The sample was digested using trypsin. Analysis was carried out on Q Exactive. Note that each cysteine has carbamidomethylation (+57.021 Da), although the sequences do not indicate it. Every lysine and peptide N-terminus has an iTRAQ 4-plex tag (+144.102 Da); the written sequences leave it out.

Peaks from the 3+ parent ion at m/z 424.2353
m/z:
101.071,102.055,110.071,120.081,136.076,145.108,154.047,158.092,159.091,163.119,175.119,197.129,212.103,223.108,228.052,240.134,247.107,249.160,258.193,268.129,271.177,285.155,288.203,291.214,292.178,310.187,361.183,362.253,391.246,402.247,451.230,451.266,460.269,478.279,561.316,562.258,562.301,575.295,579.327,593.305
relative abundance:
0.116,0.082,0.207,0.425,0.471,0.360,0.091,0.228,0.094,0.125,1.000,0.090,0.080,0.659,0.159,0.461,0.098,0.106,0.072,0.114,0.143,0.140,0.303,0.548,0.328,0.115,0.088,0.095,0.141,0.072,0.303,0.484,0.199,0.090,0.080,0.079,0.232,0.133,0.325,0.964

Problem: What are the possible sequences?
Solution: FVSDVQYLR
Match confidence: 0.99

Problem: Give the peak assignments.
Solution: y1 = 175.119, b4 = 593.305, y3 = 451.266, imm. Y = 136.076, imm. F = 120.081, tag ion = 145.108, b1 = 292.178, y4 = 579.327, y2 = 288.203, y4-NH3 = 562.301, y1-NH3 = 158.092, b3-H2O = 460.269, y2-NH3 = 271.177, b2 = 391.246, b4-H2O = 575.295, imm. Q = 101.071, b3 = 478.279, y4-H2O = 561.316